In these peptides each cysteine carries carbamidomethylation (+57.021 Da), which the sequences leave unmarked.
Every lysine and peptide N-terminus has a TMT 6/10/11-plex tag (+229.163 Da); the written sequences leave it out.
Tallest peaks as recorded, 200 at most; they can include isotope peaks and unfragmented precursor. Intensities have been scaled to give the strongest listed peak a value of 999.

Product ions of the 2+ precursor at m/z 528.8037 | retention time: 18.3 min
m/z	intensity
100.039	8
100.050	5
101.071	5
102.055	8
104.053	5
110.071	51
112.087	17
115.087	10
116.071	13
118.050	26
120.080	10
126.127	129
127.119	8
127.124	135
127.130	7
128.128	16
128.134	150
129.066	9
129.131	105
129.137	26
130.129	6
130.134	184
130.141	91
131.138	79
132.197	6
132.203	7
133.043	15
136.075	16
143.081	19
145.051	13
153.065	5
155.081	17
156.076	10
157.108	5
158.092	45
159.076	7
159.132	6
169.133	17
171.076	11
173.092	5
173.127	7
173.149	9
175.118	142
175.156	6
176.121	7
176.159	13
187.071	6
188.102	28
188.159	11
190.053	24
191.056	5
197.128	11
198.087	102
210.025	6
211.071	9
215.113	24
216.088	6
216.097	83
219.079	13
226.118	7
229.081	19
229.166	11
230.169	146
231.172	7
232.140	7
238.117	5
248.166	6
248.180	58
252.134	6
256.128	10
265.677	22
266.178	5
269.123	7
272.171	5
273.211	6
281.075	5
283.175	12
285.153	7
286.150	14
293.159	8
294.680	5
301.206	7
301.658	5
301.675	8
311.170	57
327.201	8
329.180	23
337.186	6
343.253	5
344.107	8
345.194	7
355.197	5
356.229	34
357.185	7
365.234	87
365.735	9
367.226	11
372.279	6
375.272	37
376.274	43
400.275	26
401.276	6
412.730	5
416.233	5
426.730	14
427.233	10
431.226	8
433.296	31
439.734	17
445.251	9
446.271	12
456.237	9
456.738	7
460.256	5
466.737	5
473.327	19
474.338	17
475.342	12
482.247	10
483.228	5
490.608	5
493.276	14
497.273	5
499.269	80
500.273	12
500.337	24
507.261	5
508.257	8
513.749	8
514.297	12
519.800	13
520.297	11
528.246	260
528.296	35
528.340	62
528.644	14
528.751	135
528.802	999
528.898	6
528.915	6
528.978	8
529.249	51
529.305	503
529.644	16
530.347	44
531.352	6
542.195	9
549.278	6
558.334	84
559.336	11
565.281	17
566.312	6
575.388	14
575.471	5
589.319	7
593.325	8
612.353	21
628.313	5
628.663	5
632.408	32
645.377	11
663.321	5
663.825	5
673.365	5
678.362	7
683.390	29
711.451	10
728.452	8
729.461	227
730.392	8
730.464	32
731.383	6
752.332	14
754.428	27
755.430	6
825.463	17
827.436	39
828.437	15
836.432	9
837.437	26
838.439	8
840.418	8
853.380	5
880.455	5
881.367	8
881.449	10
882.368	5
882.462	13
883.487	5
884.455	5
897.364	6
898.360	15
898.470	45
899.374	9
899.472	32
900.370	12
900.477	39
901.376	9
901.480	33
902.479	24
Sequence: PGDLAAAGR 99%
Calculated mass: 1055.5926 Da
Precursor mass error: +0.2 ppm
Explained intensity: 44%
Bonds covered: 7 of 8
Precursor neutral mass: 1055.593 Da
Fragment matches: 175.118 (y(1) +R) | 232.140 (y(2) +G) | 445.251 (y(5) +AAA) | 558.334 (y(6) +L) | 673.365 (y(7) +D) | 337.186 (y(7)++) | 499.269 (b(3) +PGD) | 612.353 (b(4) +L) | 683.390 (b(5) +A) | 754.428 (b(6) +A) | 825.463 (b(7) +A) | 157.108 (y(1)-H2O) | 158.092 (y(1)-NH3) | 215.113 (y(2)-NH3) | 286.150 (y(3)-NH3) | 357.185 (y(4)-NH3) | 519.800 (precursor-H2O++) | 528.802 (precursor++) | 327.201 (internal LAAA) | 112.087 (imm R-NH3) | 230.169 (intact tag) | 126.127 (tag reporter) | 127.119 (tag reporter) | 127.124 (tag reporter) | 127.130 (tag reporter) | 128.128 (tag reporter) | 128.134 (tag reporter) | 129.131 (tag reporter) | 129.137 (tag reporter) | 130.129 (tag reporter) | 130.134 (tag reporter) | 130.141 (tag reporter) | 131.138 (tag reporter) | 176.121 (y(1) isotope) | 231.172 (intact tag isotope) | 500.273 (b(3) isotope) | 520.297 (precursor-H2O++ isotope) | 559.336 (y(6) isotope) | 755.430 (b(6) isotope)

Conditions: The biological source of the sample is Oceanidesulfovibrio marinus. Conditions of this sample: run type: fraction series; strain: CS1; material: cells. enzyme=trypsin. Spectra from Q Exactive Plus, fragmentation method HCD.